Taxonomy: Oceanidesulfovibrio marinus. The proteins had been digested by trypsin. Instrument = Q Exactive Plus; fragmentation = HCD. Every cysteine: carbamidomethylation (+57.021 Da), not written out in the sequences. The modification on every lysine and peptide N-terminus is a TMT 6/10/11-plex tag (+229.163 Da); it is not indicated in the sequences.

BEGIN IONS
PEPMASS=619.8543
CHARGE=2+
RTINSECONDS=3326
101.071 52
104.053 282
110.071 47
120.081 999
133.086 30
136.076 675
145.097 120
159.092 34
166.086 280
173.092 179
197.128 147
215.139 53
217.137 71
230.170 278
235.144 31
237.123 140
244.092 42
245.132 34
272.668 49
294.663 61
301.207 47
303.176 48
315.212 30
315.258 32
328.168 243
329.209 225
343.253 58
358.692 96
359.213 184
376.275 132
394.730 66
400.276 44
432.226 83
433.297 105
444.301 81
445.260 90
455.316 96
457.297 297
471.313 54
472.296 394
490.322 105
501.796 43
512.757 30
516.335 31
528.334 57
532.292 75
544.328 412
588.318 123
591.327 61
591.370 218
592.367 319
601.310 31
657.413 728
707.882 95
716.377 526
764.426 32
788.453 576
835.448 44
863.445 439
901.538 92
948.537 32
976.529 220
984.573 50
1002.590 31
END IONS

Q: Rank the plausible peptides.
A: SQVIMITAF
Est. probability: 0.99
Other possibilities: none found

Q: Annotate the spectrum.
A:
  101.071 Q immonium
  104.053 M immonium
  120.081 F immonium
  166.086 y1
  230.170 intact tag
  237.123 y2
  445.260 b2
  516.335 a3
  544.328 b3
  657.413 b4
  788.453 b5
  901.538 b6
  984.573 b7-H2O
  1002.590 b7

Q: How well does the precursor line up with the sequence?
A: Error -0.2 ppm vs. calculated m/z 619.8544.

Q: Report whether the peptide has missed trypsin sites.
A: Missed cleavages: none.

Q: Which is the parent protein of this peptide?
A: Response regulator (E8L03_06705, A0ABX6NDJ0), residues 76 to 84; the same sequence is also encoded elsewhere (other genes: 1).

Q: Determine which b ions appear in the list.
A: b2, b3, b4, b5, b6 and b7.